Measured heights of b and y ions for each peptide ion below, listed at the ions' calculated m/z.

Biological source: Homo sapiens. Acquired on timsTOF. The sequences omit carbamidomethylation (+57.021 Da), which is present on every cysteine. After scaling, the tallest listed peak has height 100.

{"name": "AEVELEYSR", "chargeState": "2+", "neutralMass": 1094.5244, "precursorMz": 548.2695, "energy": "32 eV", "mz": [201.087, 300.155, 425.214, 429.198, 542.282, 554.257, 667.341, 796.384, 834.388, 895.452], "rel": [39, 57, 23, 59, 100, 92, 61, 73, 51, 83], "ion": ["b2", "b3", "y3", "b4", "b5", "y4", "y5", "y6", "b7", "y7"]}

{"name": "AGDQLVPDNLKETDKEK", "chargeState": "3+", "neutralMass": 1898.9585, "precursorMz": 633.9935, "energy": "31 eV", "mz": [244.093, 372.151, 485.235, 495.777, 576.306, 658.838, 708.372, 764.914, 828.944, 877.463, 886.457, 1104.589], "rel": [100, 88, 50, 76, 33, 96, 92, 73, 60, 48, 73, 53], "ion": ["b3", "b4", "b5", "y8^2", "b11^2", "y11^2", "y12^2", "y13^2", "y14^2", "y7", "y15^2", "y9"]}

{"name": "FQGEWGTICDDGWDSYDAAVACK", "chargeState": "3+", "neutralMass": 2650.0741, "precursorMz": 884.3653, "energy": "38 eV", "mz": [276.134, 307.143, 333.156, 378.181, 449.210, 462.198, 477.249, 492.726, 548.286, 619.323, 648.278, 705.299, 734.350, 806.347, 866.833, 897.413, 919.431, 923.375, 984.445, 1079.462, 1095.449, 1099.472, 1285.552, 1309.515, 1342.573, 1366.537], "rel": [53, 34, 55, 40, 54, 30, 49, 100, 38, 29, 25, 34, 73, 40, 76, 14, 87, 37, 47, 38, 23, 27, 24, 15, 24, 14], "ion": ["b2", "y2", "b3", "y3", "y8^2", "b4", "y4", "y9^2", "y5", "y6", "b5", "b6", "y7", "b7", "y15^2", "y8", "b8", "y16^2", "y9", "b9", "y19^2", "y10", "y11", "b11", "y12", "b12"]}

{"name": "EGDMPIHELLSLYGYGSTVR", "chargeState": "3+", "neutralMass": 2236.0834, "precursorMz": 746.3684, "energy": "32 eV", "mz": [302.098, 341.680, 433.139, 451.722, 462.267, 508.264, 511.734, 519.289, 568.276, 611.792, 668.334, 682.352, 739.373, 749.866, 778.377, 902.437, 902.983, 909.377, 1015.521, 1022.461, 1102.553, 1135.545, 1222.577, 1335.661], "rel": [36, 39, 36, 67, 24, 36, 32, 75, 13, 39, 32, 54, 100, 28, 45, 19, 17, 30, 19, 16, 41, 26, 32, 18], "ion": ["b3", "y6^2", "b4", "y8^2", "y4", "y9^2", "b9^2", "y5", "b10^2", "b11^2", "b12^2", "y6", "y7", "b13^2", "b14^2", "y8", "y16^2", "b8", "y9", "b9", "y10", "b10", "b11", "b12"]}

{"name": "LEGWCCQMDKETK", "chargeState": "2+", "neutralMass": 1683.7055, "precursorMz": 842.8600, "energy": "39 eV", "mz": [505.298, 620.325, 879.424, 1065.395, 1180.422, 1199.485], "rel": [48, 41, 61, 58, 34, 100], "ion": ["y4", "y5", "y7", "b8", "b9", "y9"]}

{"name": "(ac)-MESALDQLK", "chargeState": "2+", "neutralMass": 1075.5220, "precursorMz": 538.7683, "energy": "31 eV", "mz": [260.197, 303.101, 388.255, 390.133, 461.170, 503.282, 574.254, 616.366, 687.404, 689.281, 774.436, 903.478, 930.424], "rel": [19, 4, 20, 14, 7, 43, 7, 100, 55, 8, 51, 47, 4], "ion": ["y2", "b2", "y3", "b3", "b4", "y4", "b5", "y5", "y6", "b6", "y7", "y8", "b8"]}

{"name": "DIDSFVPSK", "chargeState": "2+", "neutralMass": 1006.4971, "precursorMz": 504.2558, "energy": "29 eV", "mz": [229.118, 234.145, 331.198, 344.145, 430.266, 431.177, 577.334, 578.246, 664.366, 779.393], "rel": [22, 26, 100, 19, 10, 21, 15, 10, 20, 69], "ion": ["b2", "y2", "y3", "b3", "y4", "b4", "y5", "b5", "y6", "y7"]}